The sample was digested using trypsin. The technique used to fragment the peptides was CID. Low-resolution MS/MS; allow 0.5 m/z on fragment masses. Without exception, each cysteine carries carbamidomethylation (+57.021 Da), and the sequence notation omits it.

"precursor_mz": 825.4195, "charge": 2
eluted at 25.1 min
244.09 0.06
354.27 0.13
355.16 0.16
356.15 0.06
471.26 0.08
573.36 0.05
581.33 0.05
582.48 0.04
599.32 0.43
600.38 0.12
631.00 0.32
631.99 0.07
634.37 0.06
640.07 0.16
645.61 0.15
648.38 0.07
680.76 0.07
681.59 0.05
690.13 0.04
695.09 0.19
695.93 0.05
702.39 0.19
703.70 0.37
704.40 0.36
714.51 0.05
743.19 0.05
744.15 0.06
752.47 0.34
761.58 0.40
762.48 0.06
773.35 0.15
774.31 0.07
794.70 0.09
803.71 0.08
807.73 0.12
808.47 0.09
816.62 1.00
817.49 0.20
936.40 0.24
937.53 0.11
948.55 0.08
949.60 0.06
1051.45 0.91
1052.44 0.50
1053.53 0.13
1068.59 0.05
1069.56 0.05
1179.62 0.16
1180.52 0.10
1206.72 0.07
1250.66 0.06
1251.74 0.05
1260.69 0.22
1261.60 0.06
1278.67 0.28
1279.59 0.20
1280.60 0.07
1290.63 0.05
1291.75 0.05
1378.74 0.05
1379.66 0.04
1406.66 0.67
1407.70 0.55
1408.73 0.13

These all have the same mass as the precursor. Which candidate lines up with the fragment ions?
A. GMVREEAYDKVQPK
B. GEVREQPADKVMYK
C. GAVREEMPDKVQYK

Option A. The matched b and y ions number 18 for A, 1 for B and 3 for C.

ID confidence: very high
Peak annotations: 244.09 [y2], 354.27 [y3-H2O], 355.16 [y3-NH3], 471.26 [y4], 573.36 [b5], 581.33 [y5-H2O], 599.32 [y5], 600.38 [y5+i], 640.07 [b11^2], 702.39 [b6], 703.70 [b12^2], 714.51 [y6], 752.47 [b13^2], 773.35 [b7], 774.31 [b7+i], 816.62 [prec-H2O^2], 936.40 [b8], 937.53 [b8+i], 948.55 [y8], 949.60 [y8+i], 1051.45 [b9], 1052.44 [b9+i], 1179.62 [b10], 1180.52 [b10+i], 1206.72 [y10], 1250.66 [a11], 1260.69 [b11-H2O], 1278.67 [b11], 1279.59 [b11+i], 1378.74 [a12], 1406.66 [b12], 1407.70 [b12+i]